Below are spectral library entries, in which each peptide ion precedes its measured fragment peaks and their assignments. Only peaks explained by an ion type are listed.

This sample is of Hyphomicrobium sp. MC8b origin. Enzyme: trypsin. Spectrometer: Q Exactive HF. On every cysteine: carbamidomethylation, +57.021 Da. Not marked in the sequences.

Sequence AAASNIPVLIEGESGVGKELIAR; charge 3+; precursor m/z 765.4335
169.1335,64 [int. PV-CO]
175.1186,30 [y1]
197.1282,88 [int. PV]
199.1807,16 [int. LI-CO]
202.0818,20 [int. SN]
214.1176,19 [b3]
227.1755,15 [int. LI]
273.1201,17 [int. ASN]
310.2120,96 [int. IPV]
397.1799,16 [b5-H2O]
415.1931,15 [b5]
423.2954,16 [int. IPVL]
472.3250,15 [y4]
785.9459,26 [y15++]
786.4764,49 [y7]
884.0034,41 [y17++]
942.5737,30 [y9]
1029.6069,49 [y10]
1158.6525,16 [y11]
1215.6688,100 [y12]
1326.7168,25 [y13-H2O]
1327.7021,20 [y13-NH3]
1344.7113,100 [y13]
1457.7944,60 [y14]
1570.8829,28 [y15]
1767.0156,18 [y17]
P(correct): 90%

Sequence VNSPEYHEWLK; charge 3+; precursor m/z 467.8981
110.0716,48 [imm. H]
129.1020,86 [y1-H2O]
130.0863,86 [y1-NH3]
136.0752,12 [imm. Y]
147.1127,100 [y1]
157.0969,30 [int. SP-CO]
159.0913,31 [imm. W]
174.0872,46 [int. NS-CO]
185.0918,13 [int. SP]
197.0927,45 [b2-NH3]
199.1073,61 [int. PE-CO]
202.0818,29 [int. NS]
214.1192,44 [b2]
227.1021,43 [int. PE]
260.1967,36 [y2]
267.1083,30 [int. HE]
301.1305,31 [int. YH]
412.1602,24 [int. EYH-H2O]
430.1703,53 [int. EYH]
446.2756,42 [y3]
453.1862,28 [int. HEW]
551.2737,12 [y8++]
566.2706,12 [int. HEWL]
575.3182,30 [y4]
616.2498,12 [int. YHEW]
656.2673,35 [int. PEYHE]
712.3791,41 [y5]
842.3441,21 [int. PEYHEW]
875.4373,46 [y6]
1004.4774,25 [y7]
1101.5284,24 [y8]
P(correct): 99%

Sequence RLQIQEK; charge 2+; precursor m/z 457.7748
84.0449,48 [imm. E-H2O]
84.0813,67 [imm. K-NH3]
86.0969,84 [imm. L/I]
101.0712,40 [imm. Q]
102.0555,21 [imm. E]
112.0872,30 [imm. R-NH3]
129.1023,100 [y1-H2O]
130.0863,56 [y1-NH3]
147.1127,43 [y1]
258.1438,30 [y2-H2O]
270.1915,12 [b2]
387.1856,12 [y3-NH3]
398.2499,54 [b3]
483.3403,60 [a4]
511.3378,45 [b4]
611.3957,14 [a5]
639.3958,28 [b5]
740.4331,27 [y6-H2O]
768.4271,14 [b6]
P(correct): 95%

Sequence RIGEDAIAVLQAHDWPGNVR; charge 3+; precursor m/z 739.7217
175.1191,48 [y1]
187.0719,7 [int. GE]
242.1503,11 [int. LQ]
253.0925,24 [int. HD]
413.7233,17 [b8++]
490.7386,12 [y8++]
542.3044,60 [y5]
642.3240,40 [b6]
728.3831,100 [y6]
745.3896,18 [b14++]
755.4034,27 [b7]
798.4487,11 [a8]
826.4413,67 [b8]
843.4161,36 [y7]
897.5129,30 [a9]
925.5099,68 [b9]
980.4678,31 [y8]
1010.5987,12 [a10]
1038.5955,22 [b10]
1051.5050,25 [y9]
1166.6423,19 [b11]
1179.5748,18 [y10]
1209.6932,25 [a12]
1237.6843,20 [b12]
1292.6462,12 [y11]
P(correct): 99%